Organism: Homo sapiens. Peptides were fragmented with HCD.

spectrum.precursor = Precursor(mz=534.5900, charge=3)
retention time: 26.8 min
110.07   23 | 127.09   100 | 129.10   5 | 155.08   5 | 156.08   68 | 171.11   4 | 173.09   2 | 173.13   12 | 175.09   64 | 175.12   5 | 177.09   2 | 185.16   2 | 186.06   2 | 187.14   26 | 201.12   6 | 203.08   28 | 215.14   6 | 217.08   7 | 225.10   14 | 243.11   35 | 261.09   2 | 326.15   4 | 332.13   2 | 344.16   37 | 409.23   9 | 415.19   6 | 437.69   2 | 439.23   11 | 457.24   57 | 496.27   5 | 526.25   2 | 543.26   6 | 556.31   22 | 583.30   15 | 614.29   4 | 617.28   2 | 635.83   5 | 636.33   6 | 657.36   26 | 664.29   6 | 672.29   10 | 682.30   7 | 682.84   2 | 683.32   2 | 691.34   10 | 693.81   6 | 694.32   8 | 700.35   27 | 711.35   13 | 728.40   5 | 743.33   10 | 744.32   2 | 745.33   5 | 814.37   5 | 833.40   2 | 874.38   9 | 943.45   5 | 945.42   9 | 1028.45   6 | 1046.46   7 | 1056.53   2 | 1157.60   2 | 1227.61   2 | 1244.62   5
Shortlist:
1. AMEERQEATVLTSH (prob. 0.99)
Chemical formula: C65H108N20O25S | Theoretical neutral mass: 1600.7515 Da | Precursor error: -2.1 ppm | Share of listed intensity explained: 69% | Protein's organism: Homo sapiens | Measured neutral mass: 1600.748 Da
Annotated peaks: 110.07 imm. H, 155.08 internal AT-H2O, 156.08 y1, 173.09 internal AT, 173.13 internal TV-CO, 175.09 a2, 187.14 internal LT-CO, 201.12 internal TV, 203.08 b2, 215.14 internal LT, 225.10 y2-H2O, 243.11 y2, 261.09 internal ME, 326.15 y3-H2O, 332.13 b3, 344.16 y3, 415.19 internal EER, 437.69 b7(2+), 439.23 y4-H2O, 457.24 y4, 543.26 internal EERQ, 556.31 y5, 617.28 b5, 635.83 y11(2+), 636.33 y11(2+)+i, 657.36 y6, 691.34 y12-H2O(2+), 700.35 y12(2+), 728.40 y7, 745.33 b6, 874.38 b7, 945.42 b8, 1028.45 b9-H2O, 1046.46 b9